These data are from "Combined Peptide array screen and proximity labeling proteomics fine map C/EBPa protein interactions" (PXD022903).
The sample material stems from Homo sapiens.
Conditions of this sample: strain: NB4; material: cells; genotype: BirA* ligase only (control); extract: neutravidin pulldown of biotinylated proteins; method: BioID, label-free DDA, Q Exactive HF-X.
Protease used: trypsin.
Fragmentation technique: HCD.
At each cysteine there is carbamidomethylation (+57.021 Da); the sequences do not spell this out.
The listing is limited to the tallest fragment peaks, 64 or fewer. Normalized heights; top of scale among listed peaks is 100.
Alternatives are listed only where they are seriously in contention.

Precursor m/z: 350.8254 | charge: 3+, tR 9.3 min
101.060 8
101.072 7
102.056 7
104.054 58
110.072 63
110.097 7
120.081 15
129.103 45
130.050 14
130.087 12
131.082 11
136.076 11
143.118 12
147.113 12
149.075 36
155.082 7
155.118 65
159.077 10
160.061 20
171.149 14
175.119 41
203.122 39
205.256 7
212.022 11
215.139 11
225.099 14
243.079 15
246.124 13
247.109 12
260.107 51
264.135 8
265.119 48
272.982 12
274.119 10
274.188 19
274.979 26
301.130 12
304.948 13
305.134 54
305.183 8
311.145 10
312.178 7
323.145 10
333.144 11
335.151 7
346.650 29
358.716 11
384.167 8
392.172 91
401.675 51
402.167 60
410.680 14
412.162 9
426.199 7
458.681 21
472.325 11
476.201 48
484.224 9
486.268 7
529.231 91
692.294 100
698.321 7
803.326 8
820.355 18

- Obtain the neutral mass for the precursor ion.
  1049.454 Da, i.e. (m/z − 1.00728) × 3.

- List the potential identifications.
  #1 VMQYHGCR | firm

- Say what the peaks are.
  101.072: immonium Q, 104.054: immonium M, 110.072: immonium H, 136.076: immonium Y, 175.119: y1, 203.122: a2, 260.107: int MQ, 265.119: y4++, 301.130: int YH, 335.151: y2, 346.650: y5++, 392.172: y3, 402.167: y6-NH3++, 410.680: y6++, 476.201: y7++, 529.231: y4, 692.294: y5, 803.326: y6-NH3, 820.355: y6

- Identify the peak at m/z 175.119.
  Peak m/z 175.119 -> y1: the last residue (R), charge 1+.